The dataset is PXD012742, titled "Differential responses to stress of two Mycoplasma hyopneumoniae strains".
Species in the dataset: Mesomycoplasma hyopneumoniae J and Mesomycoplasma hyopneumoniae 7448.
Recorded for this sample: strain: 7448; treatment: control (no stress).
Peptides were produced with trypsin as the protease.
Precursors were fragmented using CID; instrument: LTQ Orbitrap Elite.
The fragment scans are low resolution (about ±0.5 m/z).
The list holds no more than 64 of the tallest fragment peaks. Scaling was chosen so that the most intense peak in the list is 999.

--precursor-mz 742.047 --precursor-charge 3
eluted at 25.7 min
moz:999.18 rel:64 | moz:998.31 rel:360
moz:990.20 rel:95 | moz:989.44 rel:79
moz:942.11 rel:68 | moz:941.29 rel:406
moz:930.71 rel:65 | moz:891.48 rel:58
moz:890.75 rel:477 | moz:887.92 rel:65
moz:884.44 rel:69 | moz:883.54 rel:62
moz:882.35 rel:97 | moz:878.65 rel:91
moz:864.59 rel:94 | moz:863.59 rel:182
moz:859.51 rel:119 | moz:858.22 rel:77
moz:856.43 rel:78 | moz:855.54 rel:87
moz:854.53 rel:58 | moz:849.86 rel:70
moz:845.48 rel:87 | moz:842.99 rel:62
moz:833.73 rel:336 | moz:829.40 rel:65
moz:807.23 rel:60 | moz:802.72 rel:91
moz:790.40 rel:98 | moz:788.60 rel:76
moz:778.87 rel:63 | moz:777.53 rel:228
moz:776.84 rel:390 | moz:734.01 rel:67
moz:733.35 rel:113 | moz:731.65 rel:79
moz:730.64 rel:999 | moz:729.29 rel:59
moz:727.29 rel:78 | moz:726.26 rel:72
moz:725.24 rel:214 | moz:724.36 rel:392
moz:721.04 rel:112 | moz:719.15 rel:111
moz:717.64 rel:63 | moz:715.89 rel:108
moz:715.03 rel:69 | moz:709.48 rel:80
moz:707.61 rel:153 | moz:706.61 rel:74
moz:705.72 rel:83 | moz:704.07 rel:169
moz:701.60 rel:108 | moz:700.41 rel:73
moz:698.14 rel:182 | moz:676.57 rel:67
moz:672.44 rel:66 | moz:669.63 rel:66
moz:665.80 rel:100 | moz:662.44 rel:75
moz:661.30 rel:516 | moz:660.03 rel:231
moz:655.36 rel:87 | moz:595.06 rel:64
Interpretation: DNNTNLSNYSDKIIM[Oxidation]IKPK [firm]
Modified residues: oxidation on M15 | Theoretical neutral mass: 2223.1205 Da | Matched intensity: 29% | Bond coverage: 7 of 18 | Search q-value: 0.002 | Source protein: Putative P216 surface protein (MHJ_0493, Q4A9J2) | Protein positions: 1416-1434 | Precursor neutral mass: 2223.119 Da | Order not fixed by the main ion series: D1-N2, N8-K17, P18-K19
Interpreted peaks:
b17+++: 661.30
b6: 672.44
y12++: 733.35
y13++: 776.84
y14++: 833.73
y15++: 890.75
y16++: 941.29
y17++: 998.31